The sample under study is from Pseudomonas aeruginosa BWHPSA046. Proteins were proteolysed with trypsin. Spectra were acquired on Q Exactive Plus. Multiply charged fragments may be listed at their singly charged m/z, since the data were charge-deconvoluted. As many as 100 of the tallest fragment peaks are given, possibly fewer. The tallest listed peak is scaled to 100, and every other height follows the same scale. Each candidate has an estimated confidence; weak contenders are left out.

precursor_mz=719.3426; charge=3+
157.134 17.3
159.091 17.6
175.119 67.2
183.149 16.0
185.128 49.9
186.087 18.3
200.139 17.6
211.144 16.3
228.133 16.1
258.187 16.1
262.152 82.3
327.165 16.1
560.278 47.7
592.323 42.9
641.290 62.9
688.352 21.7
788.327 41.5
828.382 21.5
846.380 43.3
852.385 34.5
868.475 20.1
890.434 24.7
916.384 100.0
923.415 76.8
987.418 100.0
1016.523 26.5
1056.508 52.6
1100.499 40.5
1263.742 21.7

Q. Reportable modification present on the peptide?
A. Yes, the peptide bears oxidation on M14.

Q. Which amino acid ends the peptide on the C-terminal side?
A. Arginine (R).

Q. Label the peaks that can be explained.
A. {"175.119": "y1 +R", "262.152": "y2 +S", "641.290": "y5 +YTD", "788.327": "y6 +M[+15.9949]", "916.384": "y7 +Q", "987.418": "y8 +A", "1100.499": "y9 +I", "185.128": "b2 +LA", "846.380": "b8", "1056.508": "b10 +PL", "852.385": "y7-CH4SO", "923.415": "y8-CH4SO", "828.382": "b8-H2O", "157.134": "a2", "183.149": "internal-PL-CO", "211.144": "internal-PL"}

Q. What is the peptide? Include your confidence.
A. LAEQTTSDPLIAQM[+15.9949]YTDSR
Chance of being right: 0.99
Alternatives: none

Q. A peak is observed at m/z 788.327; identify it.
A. m/z 788.327 is identified as y6, representing the last 6 residues (MYTDSR), charge 1+.

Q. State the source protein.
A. Methyl-accepting chemotaxis protein Aer (aer, Q9I3F6), residues 204 to 222.

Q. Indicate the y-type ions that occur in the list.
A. y1, y2, y5, y6, y7, y8 and y9.